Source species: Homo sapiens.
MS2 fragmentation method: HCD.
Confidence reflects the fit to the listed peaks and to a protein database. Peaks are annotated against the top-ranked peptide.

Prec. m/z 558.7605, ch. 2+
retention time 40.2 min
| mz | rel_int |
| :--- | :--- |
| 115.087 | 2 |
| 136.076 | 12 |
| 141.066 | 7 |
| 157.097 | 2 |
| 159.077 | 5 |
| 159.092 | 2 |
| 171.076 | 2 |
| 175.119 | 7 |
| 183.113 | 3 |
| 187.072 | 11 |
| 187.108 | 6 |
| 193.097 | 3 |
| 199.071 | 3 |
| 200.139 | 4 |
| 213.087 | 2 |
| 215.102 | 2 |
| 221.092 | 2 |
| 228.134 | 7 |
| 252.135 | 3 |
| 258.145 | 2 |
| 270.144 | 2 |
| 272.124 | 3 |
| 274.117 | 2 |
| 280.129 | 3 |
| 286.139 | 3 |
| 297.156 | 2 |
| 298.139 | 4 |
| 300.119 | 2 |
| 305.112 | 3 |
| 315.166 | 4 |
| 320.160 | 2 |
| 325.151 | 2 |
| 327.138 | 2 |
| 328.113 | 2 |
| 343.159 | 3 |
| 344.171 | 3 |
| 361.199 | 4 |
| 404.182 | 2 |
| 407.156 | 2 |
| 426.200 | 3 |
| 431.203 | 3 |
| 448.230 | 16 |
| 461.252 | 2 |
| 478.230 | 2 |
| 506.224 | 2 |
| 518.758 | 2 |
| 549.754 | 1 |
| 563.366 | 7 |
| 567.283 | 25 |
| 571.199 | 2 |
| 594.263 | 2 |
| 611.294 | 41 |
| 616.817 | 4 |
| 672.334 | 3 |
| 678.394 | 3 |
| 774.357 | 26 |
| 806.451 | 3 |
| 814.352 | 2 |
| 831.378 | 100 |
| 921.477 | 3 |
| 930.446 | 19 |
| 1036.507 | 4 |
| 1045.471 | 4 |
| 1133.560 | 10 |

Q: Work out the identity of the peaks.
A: 831.378 -> y6, 611.294 -> y4, 774.357 -> y5, 930.446 -> y7, 448.230 -> y3, 136.076 -> immonium Y, 187.072 -> b2, 175.119 -> y1, 187.108 -> internal-DV-28, 159.077 -> a2, 315.166 -> a4, 1045.471 -> y8, 361.199 -> y2, 343.159 -> b4, 344.171 -> y2-17, 431.203 -> y3-17, 193.097 -> internal-GY-28, 286.139 -> b3, 272.124 -> internal-DVG, 594.263 -> y4-17, 159.092 -> immonium W, 814.352 -> y6-17, 478.230 -> a5, 221.092 -> internal-GY, 325.151 -> b4-18, 320.160 -> internal-VGY, 274.117 -> internal-SW, 215.102 -> internal-DV, 506.224 -> b5, 258.145 -> a3, 157.097 -> internal-VG, 549.754 -> parent-18^2+

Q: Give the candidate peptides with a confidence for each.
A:
#1 ADVGYYSWR - near certain

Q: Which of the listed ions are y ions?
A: y1, y2, y3, y4, y5, y6, y7 and y8.

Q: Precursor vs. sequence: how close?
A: The m/z calculates to 558.7591, so the error is +2.5 ppm.